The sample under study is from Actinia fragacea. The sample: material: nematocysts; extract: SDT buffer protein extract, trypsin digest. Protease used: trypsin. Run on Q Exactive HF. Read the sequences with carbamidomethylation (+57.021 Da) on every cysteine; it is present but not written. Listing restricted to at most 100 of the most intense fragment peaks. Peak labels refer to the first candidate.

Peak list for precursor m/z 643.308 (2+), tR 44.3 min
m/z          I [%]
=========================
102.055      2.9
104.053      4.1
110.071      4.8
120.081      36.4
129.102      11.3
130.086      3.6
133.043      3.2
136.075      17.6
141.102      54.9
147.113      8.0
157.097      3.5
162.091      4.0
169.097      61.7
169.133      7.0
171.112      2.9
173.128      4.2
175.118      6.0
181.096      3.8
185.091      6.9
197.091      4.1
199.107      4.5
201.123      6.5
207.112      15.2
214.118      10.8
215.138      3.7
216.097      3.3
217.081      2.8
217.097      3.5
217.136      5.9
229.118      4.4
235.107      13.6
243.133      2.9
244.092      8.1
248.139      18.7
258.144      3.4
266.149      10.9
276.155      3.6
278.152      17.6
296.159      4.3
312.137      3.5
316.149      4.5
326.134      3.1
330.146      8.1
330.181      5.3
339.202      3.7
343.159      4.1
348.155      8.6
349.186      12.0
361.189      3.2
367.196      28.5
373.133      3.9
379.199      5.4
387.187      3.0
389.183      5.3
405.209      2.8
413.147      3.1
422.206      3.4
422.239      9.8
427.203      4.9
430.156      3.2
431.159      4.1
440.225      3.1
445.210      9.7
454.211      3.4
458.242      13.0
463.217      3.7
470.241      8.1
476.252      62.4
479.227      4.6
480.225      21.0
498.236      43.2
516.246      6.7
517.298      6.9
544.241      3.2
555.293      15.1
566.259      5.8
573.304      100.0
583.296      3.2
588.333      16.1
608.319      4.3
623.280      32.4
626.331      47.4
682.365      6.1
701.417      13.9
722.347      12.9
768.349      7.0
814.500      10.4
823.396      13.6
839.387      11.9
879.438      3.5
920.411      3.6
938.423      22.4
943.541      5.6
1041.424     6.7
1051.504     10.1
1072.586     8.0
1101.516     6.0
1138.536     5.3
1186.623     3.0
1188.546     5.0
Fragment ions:
- 104.053: immonium M
- 120.081: immonium F
- 129.102: y1-H2O
- 130.086: y1-NH3
- 147.113: y1
- 207.112: a2
- 217.097: b2-H2O
- 235.107: b2
- 258.144: internal TVG
- 278.152: y2
- 316.149: internal SLD
- 330.181: b3-H2O
- 348.155: y3-NH3
- 422.206: y4
- 445.210: b4-H2O
- 463.217: b4
- 479.227: y5
- 566.259: y6
- 623.280: y7
- 722.347: y8
- 823.396: y9
- 920.411: y10-H2O
- 938.423: y10
- 1051.504: y11
- 1138.536: y12
Candidate: FSLDTVGSGGSMK, 99%
Mods: none; Formula: C54H88N14O20S; Calculated mass: 1284.6020 Da; Explained intensity: 24%; From protein: Vacuolar protein sorting-associated protein 13A-like (LOC116294988, A0A6P8HSY8); Position in protein: 2717-2729